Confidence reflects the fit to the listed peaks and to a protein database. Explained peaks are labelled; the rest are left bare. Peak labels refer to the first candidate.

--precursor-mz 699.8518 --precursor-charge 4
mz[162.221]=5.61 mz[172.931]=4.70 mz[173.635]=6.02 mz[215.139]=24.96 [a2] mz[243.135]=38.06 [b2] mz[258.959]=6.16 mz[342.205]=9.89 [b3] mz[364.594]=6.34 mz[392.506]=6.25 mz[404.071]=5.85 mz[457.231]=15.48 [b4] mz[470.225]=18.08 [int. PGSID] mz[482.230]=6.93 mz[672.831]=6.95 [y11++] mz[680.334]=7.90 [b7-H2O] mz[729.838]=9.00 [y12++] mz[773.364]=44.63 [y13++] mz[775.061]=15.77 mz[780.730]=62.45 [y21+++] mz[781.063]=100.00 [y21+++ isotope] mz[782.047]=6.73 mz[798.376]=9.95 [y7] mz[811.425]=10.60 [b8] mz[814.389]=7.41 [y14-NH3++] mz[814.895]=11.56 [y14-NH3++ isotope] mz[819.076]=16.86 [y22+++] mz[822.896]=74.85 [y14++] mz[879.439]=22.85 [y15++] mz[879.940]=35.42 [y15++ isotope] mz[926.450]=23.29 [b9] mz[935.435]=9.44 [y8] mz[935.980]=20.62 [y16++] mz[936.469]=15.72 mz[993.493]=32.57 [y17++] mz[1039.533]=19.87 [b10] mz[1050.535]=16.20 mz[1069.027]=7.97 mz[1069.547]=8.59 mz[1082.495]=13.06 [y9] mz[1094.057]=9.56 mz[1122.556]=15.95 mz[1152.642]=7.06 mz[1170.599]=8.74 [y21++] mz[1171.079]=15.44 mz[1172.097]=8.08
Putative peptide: LEVDPGSIDLIVSNYVFHHLNDDGK, 0.99
PTMs: none
Formula: C125H190N32O41
Calculated monoisotopic mass: 2795.3766 Da
Error: +0.5 ppm
Share of listed intensity explained: 79%
Bond coverage: 13 of 24
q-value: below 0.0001
Protein match: Putative methyltransferase YcgJ (ycgJ, A0A0D8FXX4)
Order not fixed by the main ion series: L1-E2, P5-I8, Y15-V16, H19-K25

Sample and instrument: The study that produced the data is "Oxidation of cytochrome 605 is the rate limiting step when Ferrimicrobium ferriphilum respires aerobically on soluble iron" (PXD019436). The sample was taken from Ferrimicrobium acidiphilum DSM 19497. Sample conditions: strain: DSM 19497; material: cells. Digestion protease: trypsin. Acquisition details: instrument Orbitrap Fusion, fragmentation HCD.